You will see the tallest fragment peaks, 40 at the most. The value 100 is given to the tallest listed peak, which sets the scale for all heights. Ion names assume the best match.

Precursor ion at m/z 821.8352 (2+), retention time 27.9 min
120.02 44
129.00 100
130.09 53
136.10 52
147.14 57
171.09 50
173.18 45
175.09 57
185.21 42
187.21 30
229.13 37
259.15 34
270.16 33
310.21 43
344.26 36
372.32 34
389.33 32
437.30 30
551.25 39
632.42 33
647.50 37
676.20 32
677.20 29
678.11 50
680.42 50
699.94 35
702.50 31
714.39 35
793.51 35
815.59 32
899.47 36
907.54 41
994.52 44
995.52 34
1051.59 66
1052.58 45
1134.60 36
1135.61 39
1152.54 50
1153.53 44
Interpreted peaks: 175.09: y1 +R; 437.30: y3 +MM; 551.25: y4 +N; 680.42: y5 +E; 793.51: y6 +I; 907.54: y7 +N; 994.52: y8 +S; 1051.59: y9 +G; 1152.54: y10 +T; 229.13: b2 +NN; 344.26: b3 +D; 995.52: y8 M+1; 1052.58: y9 M+1; 1153.53: y10 M+1
Possible sequences:
1. NNDM(+15.99)TGSNIENMMR: 0.99
Modified residues: oxidation on M4
Molecular formula: C61H103N21O26S3
Monoisotopic mass: 1641.6545 Da
Explained intensity: 36%
Bond coverage: 11 of 13
Precursor neutral mass: 1641.656 Da

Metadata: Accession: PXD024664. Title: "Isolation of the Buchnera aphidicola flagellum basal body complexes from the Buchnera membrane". The sample under study is from Buchnera aphidicola str. APS (Acyrthosiphon pisum). Recorded for this sample: strain: APS (symbiont of Acyrthosiphon pisum); material: Buchnera cells isolated from pea aphids; host: Acyrthosiphon pisum line LSR1, 4th instar. The peptides come from proteins digested with trypsin. Measured on Orbitrap Fusion. Fragment m/z values are accurate only to about 0.5.